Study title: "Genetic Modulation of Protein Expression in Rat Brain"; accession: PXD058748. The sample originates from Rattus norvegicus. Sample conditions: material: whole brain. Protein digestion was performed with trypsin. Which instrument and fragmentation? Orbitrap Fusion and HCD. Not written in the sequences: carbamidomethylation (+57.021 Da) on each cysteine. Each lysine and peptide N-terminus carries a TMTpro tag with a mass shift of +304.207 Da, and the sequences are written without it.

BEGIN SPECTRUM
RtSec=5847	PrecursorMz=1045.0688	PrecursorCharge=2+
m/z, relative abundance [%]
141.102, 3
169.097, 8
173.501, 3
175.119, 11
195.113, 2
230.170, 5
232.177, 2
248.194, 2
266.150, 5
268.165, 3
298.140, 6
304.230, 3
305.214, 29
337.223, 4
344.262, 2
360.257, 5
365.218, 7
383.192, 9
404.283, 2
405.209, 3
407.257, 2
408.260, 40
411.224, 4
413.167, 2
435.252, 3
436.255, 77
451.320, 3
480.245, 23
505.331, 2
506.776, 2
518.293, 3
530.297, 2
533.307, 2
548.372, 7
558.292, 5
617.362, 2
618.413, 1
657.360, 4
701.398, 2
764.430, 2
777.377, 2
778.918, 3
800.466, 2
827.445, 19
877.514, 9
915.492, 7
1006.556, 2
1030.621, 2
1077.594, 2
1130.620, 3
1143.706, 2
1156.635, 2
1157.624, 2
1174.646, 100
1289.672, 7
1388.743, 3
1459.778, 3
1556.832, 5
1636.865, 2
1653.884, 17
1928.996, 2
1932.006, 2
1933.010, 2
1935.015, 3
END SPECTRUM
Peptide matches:
1. MPPAVDPAELFVLTER | 0.99
PTMs: only the fixed ones; Elemental formula: C89[13C]7H154N20[15N]2O27S; Measured neutral mass: 2088.123 Da
Peak labels: 141.102 is internal-PA-CO, 169.097 is internal-PA, 175.119 is y1, 195.113 is internal-PP, 266.150 is internal-PPA, 268.165 is internal-PAV, 298.140 is internal-PAE, 305.214 is cleaved tag, 365.218 is internal-PPAV, 383.192 is internal-PAVD, 405.209 is y3, 408.260 is a1, 411.224 is internal-PAEL, 413.167 is internal-DPAE, 436.255 is b1, 480.245 is internal-PPAVD, 518.293 is y4, 530.297 is y9-H2O 2+, 533.307 is b2, 558.292 is internal-PAELF, 617.362 is y5, 657.360 is internal-PAELFV, 701.398 is b4, 764.430 is y6, 778.918 is y14 2+, 800.466 is b5, 827.445 is y15 2+, 877.514 is y7, 915.492 is b6, 1006.556 is y8, 1077.594 is y9, 1156.635 is y10-H2O, 1157.624 is y10-NH3, 1174.646 is y10, 1289.672 is y11, 1388.743 is y12, 1459.778 is y13, 1556.832 is y14, 1636.865 is y15-NH3, 1653.884 is y15